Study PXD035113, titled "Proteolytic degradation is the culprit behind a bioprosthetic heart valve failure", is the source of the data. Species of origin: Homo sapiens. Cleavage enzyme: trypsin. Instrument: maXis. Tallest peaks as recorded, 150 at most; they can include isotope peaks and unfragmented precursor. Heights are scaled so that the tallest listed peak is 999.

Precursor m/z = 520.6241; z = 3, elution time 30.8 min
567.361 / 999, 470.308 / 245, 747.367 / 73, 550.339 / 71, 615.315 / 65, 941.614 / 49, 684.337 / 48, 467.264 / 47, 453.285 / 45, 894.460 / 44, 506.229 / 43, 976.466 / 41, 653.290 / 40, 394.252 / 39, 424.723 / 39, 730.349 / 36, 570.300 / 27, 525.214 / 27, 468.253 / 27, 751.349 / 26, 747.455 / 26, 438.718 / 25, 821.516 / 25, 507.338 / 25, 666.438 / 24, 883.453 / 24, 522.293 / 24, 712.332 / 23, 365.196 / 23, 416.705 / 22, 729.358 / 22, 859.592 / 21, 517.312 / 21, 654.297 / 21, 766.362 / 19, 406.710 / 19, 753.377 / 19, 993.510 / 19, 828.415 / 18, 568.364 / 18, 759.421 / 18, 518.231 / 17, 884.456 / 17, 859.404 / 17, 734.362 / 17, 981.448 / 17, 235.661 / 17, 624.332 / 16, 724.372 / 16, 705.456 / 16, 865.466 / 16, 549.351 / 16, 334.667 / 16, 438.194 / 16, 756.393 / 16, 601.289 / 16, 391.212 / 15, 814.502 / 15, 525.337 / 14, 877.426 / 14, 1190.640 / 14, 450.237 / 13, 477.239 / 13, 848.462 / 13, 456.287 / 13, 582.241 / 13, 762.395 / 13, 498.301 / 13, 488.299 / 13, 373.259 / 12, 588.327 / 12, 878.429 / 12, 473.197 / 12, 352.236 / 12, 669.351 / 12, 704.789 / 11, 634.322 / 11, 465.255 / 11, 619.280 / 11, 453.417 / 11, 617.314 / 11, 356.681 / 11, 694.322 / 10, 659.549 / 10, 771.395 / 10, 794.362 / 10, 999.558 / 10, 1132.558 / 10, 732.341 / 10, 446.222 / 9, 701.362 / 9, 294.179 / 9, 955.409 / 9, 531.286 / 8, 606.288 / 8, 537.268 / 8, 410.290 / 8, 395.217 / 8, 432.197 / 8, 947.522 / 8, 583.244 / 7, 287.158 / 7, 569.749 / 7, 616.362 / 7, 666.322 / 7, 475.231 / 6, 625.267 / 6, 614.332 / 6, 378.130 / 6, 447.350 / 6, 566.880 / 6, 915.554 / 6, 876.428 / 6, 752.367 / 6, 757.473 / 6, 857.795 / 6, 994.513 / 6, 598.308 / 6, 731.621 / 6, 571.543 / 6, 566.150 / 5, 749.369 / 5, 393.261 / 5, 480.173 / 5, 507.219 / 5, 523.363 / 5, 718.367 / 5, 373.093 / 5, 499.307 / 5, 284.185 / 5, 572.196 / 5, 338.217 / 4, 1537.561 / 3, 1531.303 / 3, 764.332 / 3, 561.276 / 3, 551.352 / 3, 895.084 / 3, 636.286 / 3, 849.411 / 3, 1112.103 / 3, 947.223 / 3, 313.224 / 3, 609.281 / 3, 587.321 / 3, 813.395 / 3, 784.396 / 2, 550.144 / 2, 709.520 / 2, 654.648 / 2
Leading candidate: QLKDFDFVPPVVR 0.99
PTMs: none; Theoretical neutral mass: 1558.8508 Da; Mass error: -0.2 ppm; Matched intensity: 57%; Bond coverage: 6 of 12; Neutral mass: 1558.850 Da; Termini: one end was not made by the enzyme; Stretches of unproven order: Q1-K3, D4-D6, V11-R13
Peak labels: 373.259 y3, 470.308 y4, 235.661 y4^2, 567.361 y5, 284.185 y5^2, 666.438 y6, 1190.640 y10, 747.367 b6, 894.460 b7, 993.510 b8, 453.285 y4-NH3, 550.339 y5-NH3, 352.236 b3-H2O, 467.264 b4-H2O, 468.253 b4-NH3, 614.332 b5-H2O, 615.315 b5-NH3, 729.358 b6-H2O, 730.349 b6-NH3, 876.428 b7-H2O, 877.426 b7-NH3, 438.718 b7-H2O^2, 976.466 b8-NH3, 537.268 b9-NH3^2, 378.130 DFD internal, 506.229 KDFD internal, 568.364 y5 iso1, 878.429 b7-NH3 iso1, 994.513 b8 iso1